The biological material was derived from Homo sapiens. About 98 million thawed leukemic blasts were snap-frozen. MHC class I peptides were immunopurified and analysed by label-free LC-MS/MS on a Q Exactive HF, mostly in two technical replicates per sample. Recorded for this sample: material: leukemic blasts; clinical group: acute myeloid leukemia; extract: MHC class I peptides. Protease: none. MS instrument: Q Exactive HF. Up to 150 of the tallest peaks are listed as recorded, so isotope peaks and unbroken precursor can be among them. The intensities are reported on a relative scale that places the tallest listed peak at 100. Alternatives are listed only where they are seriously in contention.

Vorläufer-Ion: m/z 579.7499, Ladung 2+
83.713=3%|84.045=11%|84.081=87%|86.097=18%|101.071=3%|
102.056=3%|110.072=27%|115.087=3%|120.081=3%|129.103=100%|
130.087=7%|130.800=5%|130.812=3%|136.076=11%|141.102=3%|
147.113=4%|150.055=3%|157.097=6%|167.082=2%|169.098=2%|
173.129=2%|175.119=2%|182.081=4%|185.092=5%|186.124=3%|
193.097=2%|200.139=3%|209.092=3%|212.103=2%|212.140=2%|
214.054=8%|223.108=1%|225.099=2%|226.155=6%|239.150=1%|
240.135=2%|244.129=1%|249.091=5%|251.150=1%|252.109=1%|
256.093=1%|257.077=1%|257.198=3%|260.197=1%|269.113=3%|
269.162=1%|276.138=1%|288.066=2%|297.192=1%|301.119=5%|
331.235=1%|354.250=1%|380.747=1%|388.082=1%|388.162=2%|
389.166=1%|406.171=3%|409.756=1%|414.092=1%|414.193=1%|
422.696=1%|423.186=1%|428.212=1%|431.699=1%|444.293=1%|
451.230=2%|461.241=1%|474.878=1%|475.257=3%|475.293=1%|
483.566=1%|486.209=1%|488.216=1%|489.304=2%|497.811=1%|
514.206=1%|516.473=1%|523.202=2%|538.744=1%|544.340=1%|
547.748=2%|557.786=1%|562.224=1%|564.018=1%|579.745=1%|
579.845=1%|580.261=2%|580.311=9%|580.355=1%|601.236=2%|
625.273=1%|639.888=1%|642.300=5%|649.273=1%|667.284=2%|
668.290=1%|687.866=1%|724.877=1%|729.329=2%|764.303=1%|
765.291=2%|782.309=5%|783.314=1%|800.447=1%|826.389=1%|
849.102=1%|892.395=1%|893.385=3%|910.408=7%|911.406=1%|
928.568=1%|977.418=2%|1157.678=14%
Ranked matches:
1) TM[+15.9949]KDFNHSY: very high
Monoisotopic mass: 1157.4812 Da | Precursor mass error: +3.5 ppm | Bond coverage: 6 of 8 | From protein: Transmembrane protein 50A (TMEM50A, O95807) | Protein positions: 48-56 | Protein's organism: Homo sapiens | Precursor neutral mass: 1157.485 Da | Residues the ladder does not order: T1-M2, F5-N6
Interpreted peaks:
84.081	Imm-K-NH3
110.072	Imm-H
120.081	Imm-F
136.076	Imm-Y
182.081	y1
185.092	b2-CH4SO
249.091	b2
269.113	y2
388.162	y3-H2O
389.166	y3-H2O M+1
406.171	y3
428.212	b4-CH4SO
547.748	p-CH4SO^2
579.745	p^2
649.273	y5-H2O
667.284	y5
668.290	y5 M+1
764.303	y6-H2O
765.291	y6-NH3
782.309	y6
783.314	y6 M+1
826.389	b7-CH4SO
892.395	y7-H2O
893.385	y7-NH3
910.408	y7
911.406	y7 M+1
977.418	b8